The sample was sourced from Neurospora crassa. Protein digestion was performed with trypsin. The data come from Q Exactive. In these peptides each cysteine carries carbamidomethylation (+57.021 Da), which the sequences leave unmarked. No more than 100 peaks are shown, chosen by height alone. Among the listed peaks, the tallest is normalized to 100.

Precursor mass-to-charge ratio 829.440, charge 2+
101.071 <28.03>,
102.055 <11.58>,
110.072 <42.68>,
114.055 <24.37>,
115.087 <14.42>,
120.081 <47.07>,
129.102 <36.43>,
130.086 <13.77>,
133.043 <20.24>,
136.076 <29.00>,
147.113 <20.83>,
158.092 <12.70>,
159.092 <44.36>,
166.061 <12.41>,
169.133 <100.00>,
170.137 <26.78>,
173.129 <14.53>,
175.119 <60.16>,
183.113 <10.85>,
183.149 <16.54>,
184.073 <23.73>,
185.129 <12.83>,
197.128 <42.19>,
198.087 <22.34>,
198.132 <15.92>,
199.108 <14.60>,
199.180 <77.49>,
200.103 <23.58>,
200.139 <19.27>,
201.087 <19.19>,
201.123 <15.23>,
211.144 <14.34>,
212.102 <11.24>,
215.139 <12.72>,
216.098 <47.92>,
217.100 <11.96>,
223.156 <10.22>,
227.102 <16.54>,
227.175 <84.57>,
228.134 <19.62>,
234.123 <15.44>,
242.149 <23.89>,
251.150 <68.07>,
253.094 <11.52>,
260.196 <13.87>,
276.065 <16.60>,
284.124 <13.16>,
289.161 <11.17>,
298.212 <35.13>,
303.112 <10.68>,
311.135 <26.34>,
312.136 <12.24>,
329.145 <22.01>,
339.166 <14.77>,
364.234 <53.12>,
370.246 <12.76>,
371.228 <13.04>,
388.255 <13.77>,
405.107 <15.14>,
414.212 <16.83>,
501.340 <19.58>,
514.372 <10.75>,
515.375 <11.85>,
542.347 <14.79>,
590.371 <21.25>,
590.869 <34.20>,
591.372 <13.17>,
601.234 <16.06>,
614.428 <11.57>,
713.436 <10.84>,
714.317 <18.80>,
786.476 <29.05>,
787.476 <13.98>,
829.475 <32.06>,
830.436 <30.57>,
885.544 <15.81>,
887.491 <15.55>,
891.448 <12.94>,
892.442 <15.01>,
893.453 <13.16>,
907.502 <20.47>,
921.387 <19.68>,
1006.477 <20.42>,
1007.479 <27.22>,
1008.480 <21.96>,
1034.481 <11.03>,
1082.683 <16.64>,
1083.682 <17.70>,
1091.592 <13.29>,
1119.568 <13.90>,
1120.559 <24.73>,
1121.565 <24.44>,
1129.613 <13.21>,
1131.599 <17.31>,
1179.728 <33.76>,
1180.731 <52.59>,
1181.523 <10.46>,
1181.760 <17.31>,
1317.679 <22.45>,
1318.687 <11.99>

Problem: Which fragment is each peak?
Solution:
b2+ 227.175
a2+ 199.180
y1-H2O+ 129.102
b3+ 298.212
y7+ 786.476
Q immonium 101.071
y1+ 147.113
C(cam) immonium 133.043
y4+ 501.340
y8+ 885.544
y7+ isotope 787.476
y2+ 260.196
y1-NH3+ 130.086
y3+ 388.255
y10+ 1129.613
y3-NH3+ 371.228
y3-H2O+ 370.246
E immonium 102.055
y5+ 614.428

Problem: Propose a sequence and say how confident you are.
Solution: LLAACDEVGDILQIK - very strong

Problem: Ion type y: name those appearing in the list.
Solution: y1, y2, y3, y4, y5, y7, y8 and y10.